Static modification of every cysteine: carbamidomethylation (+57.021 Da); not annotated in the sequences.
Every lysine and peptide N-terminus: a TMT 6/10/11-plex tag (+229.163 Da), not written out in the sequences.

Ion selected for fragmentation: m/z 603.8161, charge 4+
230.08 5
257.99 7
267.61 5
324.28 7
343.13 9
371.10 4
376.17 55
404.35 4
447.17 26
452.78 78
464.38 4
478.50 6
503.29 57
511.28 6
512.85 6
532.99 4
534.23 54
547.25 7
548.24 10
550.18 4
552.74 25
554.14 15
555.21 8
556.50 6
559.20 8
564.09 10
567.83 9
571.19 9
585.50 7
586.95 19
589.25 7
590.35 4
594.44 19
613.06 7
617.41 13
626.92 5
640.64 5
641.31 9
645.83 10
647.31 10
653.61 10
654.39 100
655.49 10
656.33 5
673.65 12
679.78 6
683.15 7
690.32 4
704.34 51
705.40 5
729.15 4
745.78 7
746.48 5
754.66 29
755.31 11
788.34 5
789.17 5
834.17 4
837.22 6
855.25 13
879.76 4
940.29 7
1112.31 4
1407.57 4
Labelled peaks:
- y1 +K, 376.17
- y2 +A, 447.17
- y3 +S, 534.23
- y3(2+), 267.61
- y4 +I, 647.31
- y4(2+), 324.28
- y6(2+) +PC, 452.78
- y7(2+) +T, 503.29
- y13(2+), 879.76
- b1 +I, 343.13
- b4 +PDV, 654.39
- b10, 1407.57
- b10(2+), 704.34
- b11(2+) +T, 755.31
- b8-H3PO4(2+), 512.85
- b11-H2O(2+), 745.78
- y8(2+) or b8-H2O(2+), 552.74
- y9(2+) or b9-H2O(2+), 645.83
Possible identities:
#1 IPDVPGFS(+79.97)WVTPCISAK, 99%
PTMs: phosphorylation on S8
Molecular formula: C103[13C]8H173N22[15N]2O31PS
Theoretical neutral mass: 2411.2366 Da
Error: -0.5 ppm
Share of listed intensity explained: 59%
Cleavages seen: 8 of 16
Neutral mass: 2411.235 Da
Order taken from the database: P2-V4, P5-V10, P12-C13

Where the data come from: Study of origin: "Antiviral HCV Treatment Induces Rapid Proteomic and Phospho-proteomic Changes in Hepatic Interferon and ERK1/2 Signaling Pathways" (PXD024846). Organism: Homo sapiens. Experimental condition: material: liver biopsy; clinical group: chronic hepatitis C virus infection; treatment: before and after direct-acting antiviral therapy mixed in TMT plex. The experiment used Orbitrap Fusion as its mass spectrometer. The fragment scans are low resolution (about ±0.5 m/z).